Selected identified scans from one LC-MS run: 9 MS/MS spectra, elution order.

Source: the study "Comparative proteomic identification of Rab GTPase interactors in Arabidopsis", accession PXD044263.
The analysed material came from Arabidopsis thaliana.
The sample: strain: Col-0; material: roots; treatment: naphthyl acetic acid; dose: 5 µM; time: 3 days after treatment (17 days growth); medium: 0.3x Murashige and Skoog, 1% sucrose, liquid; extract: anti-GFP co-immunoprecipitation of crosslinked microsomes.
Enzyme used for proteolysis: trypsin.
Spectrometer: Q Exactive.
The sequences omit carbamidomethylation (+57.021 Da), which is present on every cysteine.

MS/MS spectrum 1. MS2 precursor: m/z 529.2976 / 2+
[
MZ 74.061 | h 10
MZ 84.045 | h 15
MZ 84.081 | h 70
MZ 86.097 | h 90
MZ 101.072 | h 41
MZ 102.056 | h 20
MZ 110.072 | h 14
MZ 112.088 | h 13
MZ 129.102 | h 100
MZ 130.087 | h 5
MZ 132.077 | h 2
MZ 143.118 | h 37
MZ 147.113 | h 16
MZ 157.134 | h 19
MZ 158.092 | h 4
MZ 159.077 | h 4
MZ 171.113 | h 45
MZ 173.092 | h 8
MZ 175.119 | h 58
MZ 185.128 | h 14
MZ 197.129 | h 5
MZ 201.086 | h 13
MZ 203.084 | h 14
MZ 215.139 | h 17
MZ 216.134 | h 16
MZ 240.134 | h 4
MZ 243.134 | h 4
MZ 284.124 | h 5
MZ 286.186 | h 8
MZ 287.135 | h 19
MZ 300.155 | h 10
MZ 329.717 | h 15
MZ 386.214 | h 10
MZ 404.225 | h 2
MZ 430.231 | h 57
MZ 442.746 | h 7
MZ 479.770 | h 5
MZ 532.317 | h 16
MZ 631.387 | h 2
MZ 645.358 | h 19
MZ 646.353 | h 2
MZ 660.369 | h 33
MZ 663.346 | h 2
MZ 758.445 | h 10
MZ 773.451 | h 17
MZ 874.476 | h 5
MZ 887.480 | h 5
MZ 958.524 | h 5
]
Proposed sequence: VAEISKPGEK 99%
Theoretical neutral mass: 1056.5815 Da
Error: -0.8 ppm
Explained intensity: 56%
Order taken from the database: S5-K6, P7-E9
Peak labels:
- 147.11: y1
- 430.23: y4
- 645.36: y6
- 758.45: y7
- 887.48: y8
- 958.52: y9
- 479.77: y9 2+
- 171.11: b2
- 300.16: b3
- 129.10: y1-H2O
- 130.09: y1-NH3
- 143.12: a2
- 284.12: internal PGE
- 84.05: imm(E-H2O)
- 84.08: imm(K-NH3)
- 86.10: imm(L/I)
- 102.06: imm(E)

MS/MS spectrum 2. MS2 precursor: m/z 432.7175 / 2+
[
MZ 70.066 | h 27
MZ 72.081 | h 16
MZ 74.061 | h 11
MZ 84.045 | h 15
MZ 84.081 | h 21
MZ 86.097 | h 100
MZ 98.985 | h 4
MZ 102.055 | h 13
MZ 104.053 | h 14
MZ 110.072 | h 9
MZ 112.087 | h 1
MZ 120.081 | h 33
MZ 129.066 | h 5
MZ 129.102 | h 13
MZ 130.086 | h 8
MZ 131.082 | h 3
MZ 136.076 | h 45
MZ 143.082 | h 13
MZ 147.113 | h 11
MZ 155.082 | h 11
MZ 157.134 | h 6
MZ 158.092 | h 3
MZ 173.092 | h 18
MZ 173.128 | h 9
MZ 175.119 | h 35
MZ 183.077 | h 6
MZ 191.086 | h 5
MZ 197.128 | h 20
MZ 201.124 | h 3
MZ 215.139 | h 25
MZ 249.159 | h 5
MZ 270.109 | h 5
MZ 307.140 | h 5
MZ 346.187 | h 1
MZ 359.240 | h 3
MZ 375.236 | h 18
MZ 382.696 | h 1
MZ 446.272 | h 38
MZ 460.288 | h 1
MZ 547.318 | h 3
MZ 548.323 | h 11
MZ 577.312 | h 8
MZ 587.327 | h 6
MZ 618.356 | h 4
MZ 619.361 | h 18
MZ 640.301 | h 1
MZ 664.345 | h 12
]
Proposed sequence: EASMASLR 99%
Theoretical neutral mass: 863.4171 Da
Error: +3.9 ppm
Explained intensity: 46%
Order taken from the database: E1-A2, S6-L7
Peak labels:
- 175.12: y1
- 375.24: y3
- 446.27: y4
- 577.31: y5
- 664.35: y6
- 158.09: y1-NH3
- 183.08: b2-H2O
- 270.11: b3-H2O
- 102.06: a1
- 173.09: a2
- 173.13: internal SL-CO
- 201.12: internal SL
- 84.05: imm(E-H2O)
- 86.10: imm(L/I)
- 104.05: imm(M)
- 112.09: imm(R-NH3)

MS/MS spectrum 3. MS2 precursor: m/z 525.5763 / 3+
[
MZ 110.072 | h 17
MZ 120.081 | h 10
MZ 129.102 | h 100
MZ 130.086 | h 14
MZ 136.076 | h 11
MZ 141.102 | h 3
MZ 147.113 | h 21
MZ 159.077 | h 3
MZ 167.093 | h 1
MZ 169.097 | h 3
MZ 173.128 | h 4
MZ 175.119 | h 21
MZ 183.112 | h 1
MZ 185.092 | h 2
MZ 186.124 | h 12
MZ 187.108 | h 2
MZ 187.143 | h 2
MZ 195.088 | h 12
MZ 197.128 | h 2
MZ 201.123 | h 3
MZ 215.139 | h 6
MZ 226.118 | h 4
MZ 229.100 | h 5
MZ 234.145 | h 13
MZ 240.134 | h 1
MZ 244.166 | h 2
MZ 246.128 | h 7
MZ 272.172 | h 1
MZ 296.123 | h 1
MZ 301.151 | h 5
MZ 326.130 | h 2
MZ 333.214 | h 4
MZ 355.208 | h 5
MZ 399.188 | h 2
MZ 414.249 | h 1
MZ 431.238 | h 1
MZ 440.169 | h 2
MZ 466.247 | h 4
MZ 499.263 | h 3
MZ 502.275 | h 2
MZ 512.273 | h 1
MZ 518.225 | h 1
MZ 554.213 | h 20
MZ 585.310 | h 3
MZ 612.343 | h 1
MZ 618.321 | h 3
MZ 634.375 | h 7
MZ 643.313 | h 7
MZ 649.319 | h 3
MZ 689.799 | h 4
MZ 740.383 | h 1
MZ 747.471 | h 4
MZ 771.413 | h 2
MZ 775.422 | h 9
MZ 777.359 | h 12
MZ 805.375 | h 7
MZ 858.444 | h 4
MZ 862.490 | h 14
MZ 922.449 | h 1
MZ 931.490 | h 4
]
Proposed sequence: GHMNNVSSVM[Oxidation]FHAK 99%
Theoretical neutral mass: 1573.7130 Da
Error: -3.7 ppm
Explained intensity: 54%
Order taken from the database: G1-H2, S7-V9, H12-A13
Peak labels:
- 147.11: y1
- 355.21: y3
- 502.28: y4
- 649.32: y5
- 922.45: y8
- 195.09: b2
- 326.13: b3
- 440.17: b4
- 554.21: b5
- 129.10: y1-H2O
- 130.09: y1-NH3
- 201.12: y2-NH3
- 585.31: y5-CH4SO
- 771.41: y7-CH4SO
- 858.44: y8-CH4SO
- 167.09: a2
- 301.15: internal NVS
- 110.07: imm(H)
- 120.08: imm(F)

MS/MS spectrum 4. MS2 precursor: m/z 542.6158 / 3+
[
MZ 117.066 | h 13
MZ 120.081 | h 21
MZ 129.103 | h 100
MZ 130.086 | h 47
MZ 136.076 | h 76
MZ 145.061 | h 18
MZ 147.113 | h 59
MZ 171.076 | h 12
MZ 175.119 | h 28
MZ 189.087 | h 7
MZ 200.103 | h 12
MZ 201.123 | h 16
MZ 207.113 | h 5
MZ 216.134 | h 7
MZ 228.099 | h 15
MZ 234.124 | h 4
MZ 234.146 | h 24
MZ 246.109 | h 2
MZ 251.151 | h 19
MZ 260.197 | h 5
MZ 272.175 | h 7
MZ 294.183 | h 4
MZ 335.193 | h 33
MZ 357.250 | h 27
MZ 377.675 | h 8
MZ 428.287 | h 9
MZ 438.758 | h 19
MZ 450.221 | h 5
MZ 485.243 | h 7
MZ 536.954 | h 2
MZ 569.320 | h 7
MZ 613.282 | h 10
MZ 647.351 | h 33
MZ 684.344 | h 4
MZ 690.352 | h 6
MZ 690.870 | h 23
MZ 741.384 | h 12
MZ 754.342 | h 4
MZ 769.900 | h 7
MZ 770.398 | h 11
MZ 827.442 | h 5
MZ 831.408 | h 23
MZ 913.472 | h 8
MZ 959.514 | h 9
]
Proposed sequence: SGTSPKRWIYDTSK 99%
Theoretical neutral mass: 1624.8209 Da
Error: +2.9 ppm
Explained intensity: 66%
Order taken from the database: P5-I9
Peak labels:
- 147.11: y1
- 234.15: y2
- 335.19: y3
- 450.22: y4
- 613.28: y5
- 647.35: y10 2+
- 690.87: y11 2+
- 741.38: y12 2+
- 769.90: y13 2+
- 145.06: b2
- 246.11: b3
- 129.10: y1-H2O
- 130.09: y1-NH3
- 216.13: y2-H2O
- 228.10: b3-H2O
- 117.07: a2
- 171.08: internal TS-H2O
- 189.09: internal TS
- 136.08: imm(Y)
- 770.40: y13 2+ isotope

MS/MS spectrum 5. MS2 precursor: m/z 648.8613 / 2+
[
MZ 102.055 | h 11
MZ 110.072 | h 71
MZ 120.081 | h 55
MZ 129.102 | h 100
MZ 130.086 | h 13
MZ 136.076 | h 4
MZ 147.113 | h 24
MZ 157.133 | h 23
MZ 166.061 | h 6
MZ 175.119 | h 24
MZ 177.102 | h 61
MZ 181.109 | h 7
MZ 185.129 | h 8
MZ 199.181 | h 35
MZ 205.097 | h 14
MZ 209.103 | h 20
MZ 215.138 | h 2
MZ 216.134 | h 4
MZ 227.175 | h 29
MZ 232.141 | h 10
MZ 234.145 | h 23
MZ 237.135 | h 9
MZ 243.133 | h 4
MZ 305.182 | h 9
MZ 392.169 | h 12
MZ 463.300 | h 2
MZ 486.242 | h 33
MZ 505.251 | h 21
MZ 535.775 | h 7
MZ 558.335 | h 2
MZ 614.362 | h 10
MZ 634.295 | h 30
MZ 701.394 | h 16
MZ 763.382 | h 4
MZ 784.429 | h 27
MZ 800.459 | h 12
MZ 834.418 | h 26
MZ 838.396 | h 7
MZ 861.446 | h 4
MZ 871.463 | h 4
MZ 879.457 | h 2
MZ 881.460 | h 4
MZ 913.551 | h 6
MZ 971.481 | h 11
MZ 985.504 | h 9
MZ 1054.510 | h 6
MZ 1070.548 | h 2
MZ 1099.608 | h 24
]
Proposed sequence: LIVHAEESLASK 99%
Theoretical neutral mass: 1295.7085 Da
Error: -0.4 ppm
Explained intensity: 48%
Order taken from the database: E6-S8
Peak labels:
- 147.11: y1
- 234.15: y2
- 305.18: y3
- 763.38: y7
- 834.42: y8
- 971.48: y9
- 486.24: y9 2+
- 1070.55: y10
- 535.78: y10 2+
- 227.18: b2
- 463.30: b4
- 879.46: b8
- 129.10: y1-H2O
- 130.09: y1-NH3
- 216.13: y2-H2O
- 861.45: b8-H2O
- 199.18: a2
- 102.06: imm(E)
- 110.07: imm(H)

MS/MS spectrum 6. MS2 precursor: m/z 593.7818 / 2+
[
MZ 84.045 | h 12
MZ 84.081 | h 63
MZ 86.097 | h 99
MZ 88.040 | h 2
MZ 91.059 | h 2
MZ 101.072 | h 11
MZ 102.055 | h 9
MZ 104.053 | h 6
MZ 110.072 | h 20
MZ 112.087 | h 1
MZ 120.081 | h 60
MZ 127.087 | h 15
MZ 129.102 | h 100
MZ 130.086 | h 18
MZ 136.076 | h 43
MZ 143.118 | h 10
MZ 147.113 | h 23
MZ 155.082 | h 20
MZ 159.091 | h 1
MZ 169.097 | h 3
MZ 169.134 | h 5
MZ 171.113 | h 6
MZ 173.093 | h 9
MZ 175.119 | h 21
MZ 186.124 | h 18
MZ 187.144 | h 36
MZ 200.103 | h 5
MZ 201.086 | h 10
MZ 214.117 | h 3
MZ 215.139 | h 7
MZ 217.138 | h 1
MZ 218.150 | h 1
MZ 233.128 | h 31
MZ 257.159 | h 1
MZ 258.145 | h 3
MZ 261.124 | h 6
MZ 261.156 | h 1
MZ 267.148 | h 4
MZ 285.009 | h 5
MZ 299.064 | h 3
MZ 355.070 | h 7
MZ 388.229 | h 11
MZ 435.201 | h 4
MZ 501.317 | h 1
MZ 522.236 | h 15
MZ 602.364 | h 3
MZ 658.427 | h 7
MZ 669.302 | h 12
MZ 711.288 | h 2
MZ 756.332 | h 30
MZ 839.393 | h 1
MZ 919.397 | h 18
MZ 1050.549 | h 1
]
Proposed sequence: LGPYSFSCQK 99%
Theoretical neutral mass: 1185.5488 Da
Error: +0.2 ppm
Explained intensity: 74%
Order taken from the database: L1-G2, C8-Q9
Peak labels:
- 147.11: y1
- 435.20: y3
- 522.24: y4
- 669.30: y5
- 756.33: y6
- 919.40: y7
- 171.11: b2
- 129.10: y1-H2O
- 130.09: y1-NH3
- 257.16: y2-H2O
- 258.15: y2-NH3
- 143.12: a2
- 127.09: internal GP-CO
- 155.08: internal GP
- 233.13: internal PY-CO
- 261.12: internal PY
- 84.05: imm(Q-NH3)
- 84.08: imm(K-NH3)
- 86.10: imm(L/I)
- 101.07: imm(Q)
- 120.08: imm(F)
- 136.08: imm(Y)

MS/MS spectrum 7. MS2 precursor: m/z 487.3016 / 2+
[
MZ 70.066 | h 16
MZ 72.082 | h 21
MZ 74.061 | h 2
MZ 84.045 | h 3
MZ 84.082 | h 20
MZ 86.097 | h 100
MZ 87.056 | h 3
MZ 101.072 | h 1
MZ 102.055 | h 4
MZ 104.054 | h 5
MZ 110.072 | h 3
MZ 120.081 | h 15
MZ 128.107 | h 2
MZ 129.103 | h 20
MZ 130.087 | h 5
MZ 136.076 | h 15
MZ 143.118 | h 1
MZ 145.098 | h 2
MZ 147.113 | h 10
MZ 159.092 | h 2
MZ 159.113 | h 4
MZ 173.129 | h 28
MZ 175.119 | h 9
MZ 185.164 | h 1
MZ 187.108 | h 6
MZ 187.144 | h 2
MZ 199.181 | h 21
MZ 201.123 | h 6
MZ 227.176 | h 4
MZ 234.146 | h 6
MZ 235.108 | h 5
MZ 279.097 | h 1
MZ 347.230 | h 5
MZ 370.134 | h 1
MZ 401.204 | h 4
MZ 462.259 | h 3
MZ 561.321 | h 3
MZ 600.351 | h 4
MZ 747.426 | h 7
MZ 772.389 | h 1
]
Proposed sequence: LLSVVDLSK 99%
Theoretical neutral mass: 972.5855 Da
Error: +3.2 ppm
Explained intensity: 73%
Order taken from the database: S3-V4
Peak labels:
- 147.11: y1
- 234.15: y2
- 347.23: y3
- 462.26: y4
- 561.32: y5
- 747.43: y7
- 227.18: b2
- 129.10: y1-H2O
- 130.09: y1-NH3
- 199.18: a2
- 159.11: internal SV-CO
- 173.13: internal LS-CO
- 187.11: internal SV
- 201.12: internal LS
- 401.20: internal SVVD
- 72.08: imm(V)
- 84.08: imm(K-NH3)
- 86.10: imm(L/I)

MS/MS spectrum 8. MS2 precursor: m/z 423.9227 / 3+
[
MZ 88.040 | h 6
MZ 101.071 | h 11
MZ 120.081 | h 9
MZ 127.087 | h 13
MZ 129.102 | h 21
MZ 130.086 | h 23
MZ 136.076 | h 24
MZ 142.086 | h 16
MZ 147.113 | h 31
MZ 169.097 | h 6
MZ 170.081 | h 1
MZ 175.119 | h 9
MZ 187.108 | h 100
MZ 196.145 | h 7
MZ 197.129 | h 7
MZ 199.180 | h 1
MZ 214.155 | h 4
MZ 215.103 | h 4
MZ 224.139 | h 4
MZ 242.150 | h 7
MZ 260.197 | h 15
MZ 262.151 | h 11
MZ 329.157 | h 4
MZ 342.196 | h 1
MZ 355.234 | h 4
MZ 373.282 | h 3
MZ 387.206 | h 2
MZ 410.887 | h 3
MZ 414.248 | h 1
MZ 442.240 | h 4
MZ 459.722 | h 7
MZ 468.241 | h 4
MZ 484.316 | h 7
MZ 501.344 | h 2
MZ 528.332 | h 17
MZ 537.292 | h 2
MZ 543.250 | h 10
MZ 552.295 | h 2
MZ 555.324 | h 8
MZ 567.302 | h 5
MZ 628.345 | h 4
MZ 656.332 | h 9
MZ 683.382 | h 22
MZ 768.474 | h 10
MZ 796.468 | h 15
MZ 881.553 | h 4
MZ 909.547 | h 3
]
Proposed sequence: DVGRDLLQLLK 99%
Theoretical neutral mass: 1268.7452 Da
Error: +0.8 ppm
Explained intensity: 59%
Order taken from the database: D1-V2, G3-D5
Peak labels:
- 147.11: y1
- 260.20: y2
- 373.28: y3
- 501.34: y4
- 528.33: y9 2+
- 215.10: b2
- 543.25: b5
- 656.33: b6
- 129.10: y1-H2O
- 130.09: y1-NH3
- 484.32: y4-NH3
- 88.04: a1
- 187.11: a2
- 628.35: a6
- 214.16: internal LQ-CO
- 242.15: internal LQ
- 329.16: internal GRD
- 355.23: internal LLQ
- 442.24: internal GRDL
- 101.07: imm(Q)

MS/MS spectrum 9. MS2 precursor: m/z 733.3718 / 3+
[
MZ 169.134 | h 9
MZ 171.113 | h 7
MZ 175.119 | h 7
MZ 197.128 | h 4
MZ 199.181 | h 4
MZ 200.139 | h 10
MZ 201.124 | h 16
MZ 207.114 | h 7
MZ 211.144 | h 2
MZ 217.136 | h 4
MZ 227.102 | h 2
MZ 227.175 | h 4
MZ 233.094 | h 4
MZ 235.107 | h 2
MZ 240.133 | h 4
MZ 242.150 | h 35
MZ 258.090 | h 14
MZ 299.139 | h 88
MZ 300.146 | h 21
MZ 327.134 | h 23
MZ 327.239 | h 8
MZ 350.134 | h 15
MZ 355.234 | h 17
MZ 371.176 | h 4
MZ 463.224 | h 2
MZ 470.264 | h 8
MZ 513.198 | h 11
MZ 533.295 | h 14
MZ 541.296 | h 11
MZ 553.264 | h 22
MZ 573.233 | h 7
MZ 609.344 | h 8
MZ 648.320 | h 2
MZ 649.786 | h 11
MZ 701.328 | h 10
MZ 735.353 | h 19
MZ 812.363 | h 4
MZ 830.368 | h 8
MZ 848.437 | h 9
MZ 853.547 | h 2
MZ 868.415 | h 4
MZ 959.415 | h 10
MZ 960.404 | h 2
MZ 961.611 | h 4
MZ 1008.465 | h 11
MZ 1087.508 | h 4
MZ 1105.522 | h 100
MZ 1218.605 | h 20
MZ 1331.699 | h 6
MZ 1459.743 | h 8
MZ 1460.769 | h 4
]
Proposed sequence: YYADILGAILPCISDKEEK 99%
Theoretical neutral mass: 2197.0977 Da
Error: -1.9 ppm
Explained intensity: 76%
Order taken from the database: A3-D4, G7-A8, K16-K19
Peak labels:
- 533.30: y4
- 648.32: y5
- 735.35: y6
- 848.44: y7
- 1008.47: y8
- 1105.52: y9
- 553.26: y9 2+
- 1218.61: y10
- 1331.70: y11
- 1459.74: y13
- 327.13: b2
- 513.20: b4
- 1087.51: y9-H2O
- 299.14: a2
- 171.11: internal LG
- 199.18: internal IL-CO
- 201.12: internal IS
- 207.11: internal YA-CO
- 211.14: internal LP
- 227.18: internal IL
- 235.11: internal YA
- 242.15: internal LGA
- 258.09: internal PC
- 350.13: internal YAD
- 355.23: internal ILGA
- 371.18: internal LPC
- 573.23: internal PCISD
- 701.33: internal PCISDK